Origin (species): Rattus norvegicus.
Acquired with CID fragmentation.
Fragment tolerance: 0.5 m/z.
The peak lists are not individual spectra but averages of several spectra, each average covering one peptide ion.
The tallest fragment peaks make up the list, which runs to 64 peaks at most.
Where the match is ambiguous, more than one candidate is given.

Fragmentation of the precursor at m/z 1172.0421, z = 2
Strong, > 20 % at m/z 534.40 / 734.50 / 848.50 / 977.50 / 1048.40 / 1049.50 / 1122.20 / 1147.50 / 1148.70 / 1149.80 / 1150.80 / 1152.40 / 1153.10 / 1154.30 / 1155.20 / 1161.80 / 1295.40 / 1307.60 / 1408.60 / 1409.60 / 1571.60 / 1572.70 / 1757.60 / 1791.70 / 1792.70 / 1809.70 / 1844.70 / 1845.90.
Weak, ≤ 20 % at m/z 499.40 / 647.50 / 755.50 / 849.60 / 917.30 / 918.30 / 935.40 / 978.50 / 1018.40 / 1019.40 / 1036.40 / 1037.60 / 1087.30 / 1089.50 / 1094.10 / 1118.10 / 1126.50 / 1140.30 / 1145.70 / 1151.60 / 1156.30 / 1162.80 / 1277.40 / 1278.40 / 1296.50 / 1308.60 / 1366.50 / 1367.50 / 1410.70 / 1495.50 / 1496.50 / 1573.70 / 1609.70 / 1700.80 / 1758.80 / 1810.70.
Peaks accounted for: 534.40 [y6], 647.50 [y7 +I], 734.50 [y8 +S], 848.50 [y9 +N], 977.50 [y10 +E], 1048.40 [y11 +A], 1147.50 [y12 +V], 1307.60 [y13 +C(+57.02)], 1408.60 [y14 +T], 1571.60 [y15 +Y], 1700.80 [y16 +E], 1757.60 [y17 +G], 1844.70 [y18 +S], 1037.60 [y20(2+) +ND], 1094.10 [y21(2+) +I], 1122.20 [y22(2+) +G], 499.40 [b5], 935.40 [b9], 1036.40 [b10 +T], 1295.40 [b12 +C(+57.02)V], 1366.50 [b13 +A], 1495.50 [b14 +E], 1609.70 [b15 +N], 1809.70 [b17 +SI], 917.30 [b9-18], 918.30 [b9-17], 1018.40 [b10-18], 1277.40 [b12-18], 1278.40 [b12-17], 1791.70 [b17-18], 849.60 [y9 isotope], 978.50 [y10 isotope], 1049.50 [y11 isotope], 1296.50 [b12 isotope], 1308.60 [y13 isotope], 1367.50 [b13 isotope], 1409.60 [y14 isotope], 1496.50 [b14 isotope], 1572.70 [y15 isotope], 1810.70 [b17 isotope]
Candidate peptides: {"VGINDSGEYTC(+57.02)VAENSIGTAASK": "99%"}
PTMs: carbamidomethylation on C11
Calculated mass: 2342.0696 Da
Share of listed intensity explained: 64%
Order taken from the database: N4-D5, G18-K23